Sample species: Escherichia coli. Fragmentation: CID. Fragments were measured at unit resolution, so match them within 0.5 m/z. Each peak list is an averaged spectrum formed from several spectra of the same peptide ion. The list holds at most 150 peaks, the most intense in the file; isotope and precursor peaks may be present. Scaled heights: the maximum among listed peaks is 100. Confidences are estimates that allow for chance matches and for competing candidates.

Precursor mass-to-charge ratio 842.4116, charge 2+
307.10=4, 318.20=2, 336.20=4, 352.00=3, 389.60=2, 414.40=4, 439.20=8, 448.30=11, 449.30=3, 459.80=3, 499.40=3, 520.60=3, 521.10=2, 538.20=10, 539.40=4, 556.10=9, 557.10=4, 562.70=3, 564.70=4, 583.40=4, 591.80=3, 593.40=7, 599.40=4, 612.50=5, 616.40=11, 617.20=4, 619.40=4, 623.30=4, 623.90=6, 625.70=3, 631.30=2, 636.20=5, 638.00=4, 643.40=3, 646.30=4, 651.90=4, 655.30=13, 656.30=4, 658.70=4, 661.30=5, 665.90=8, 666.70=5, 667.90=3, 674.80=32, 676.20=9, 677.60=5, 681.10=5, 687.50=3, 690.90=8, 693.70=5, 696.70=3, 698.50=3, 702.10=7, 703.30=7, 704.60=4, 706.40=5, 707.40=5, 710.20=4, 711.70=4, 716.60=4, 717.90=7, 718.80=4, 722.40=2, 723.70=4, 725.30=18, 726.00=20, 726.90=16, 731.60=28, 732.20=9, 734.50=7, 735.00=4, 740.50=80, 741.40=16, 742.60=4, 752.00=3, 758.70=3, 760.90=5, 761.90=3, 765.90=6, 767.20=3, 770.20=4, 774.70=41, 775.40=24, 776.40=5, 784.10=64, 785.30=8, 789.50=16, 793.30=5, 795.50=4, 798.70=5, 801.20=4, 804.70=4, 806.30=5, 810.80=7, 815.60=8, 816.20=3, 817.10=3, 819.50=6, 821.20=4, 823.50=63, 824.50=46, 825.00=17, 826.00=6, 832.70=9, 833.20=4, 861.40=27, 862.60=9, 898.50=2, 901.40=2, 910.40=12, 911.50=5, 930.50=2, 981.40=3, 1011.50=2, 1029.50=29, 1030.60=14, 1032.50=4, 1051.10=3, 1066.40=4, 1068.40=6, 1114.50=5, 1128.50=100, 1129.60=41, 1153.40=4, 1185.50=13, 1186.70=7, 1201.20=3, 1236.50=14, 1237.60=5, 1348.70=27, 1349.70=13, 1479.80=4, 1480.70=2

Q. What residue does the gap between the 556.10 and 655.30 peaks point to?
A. The interval measures 99.20 and matches valine (V), residue mass 99.07.

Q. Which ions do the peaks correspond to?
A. 336.20: y3, 556.10: y5, 655.30: y6, 823.50: y8, 910.40: y9, 981.40: y10, 1068.40: y11, 1236.50: y13, 725.30: y15^2+, 448.30: b4, 616.40: b6, 861.40: b9, 1029.50: b11, 1128.50: b12, 1185.50: b13, 1348.70: b14, 674.80: b14^2+, 1479.80: b15, 740.50: b15^2+, 784.10: b16^2+, 318.20: y3-H2O, 538.20: y5-H2O, 599.40: b6-NH3, 1011.50: b11-H2O, 449.30: b4 13C, 557.10: y5 13C, 656.30: y6 13C, 862.60: b9 13C, 911.50: y9 13C, 1030.60: b11 13C, 1129.60: b12 13C, 1186.70: b13 13C, 1237.60: y13 13C, 1349.70: b14 13C, 1480.70: b15 13C

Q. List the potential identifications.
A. YAGRPASASPAVGYMSV
Confidence: near certain, 99%

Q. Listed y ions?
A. y3, y5, y6, y8, y9, y10, y11, y13 and y15.

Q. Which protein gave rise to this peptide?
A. 2-oxoglutarate dehydrogenase E1 component (sucA, P0AFG3), residues 901 to 917.

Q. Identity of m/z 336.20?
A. Identity of m/z 336.20: y3 - the last 3 residues (MSV), charge 1+.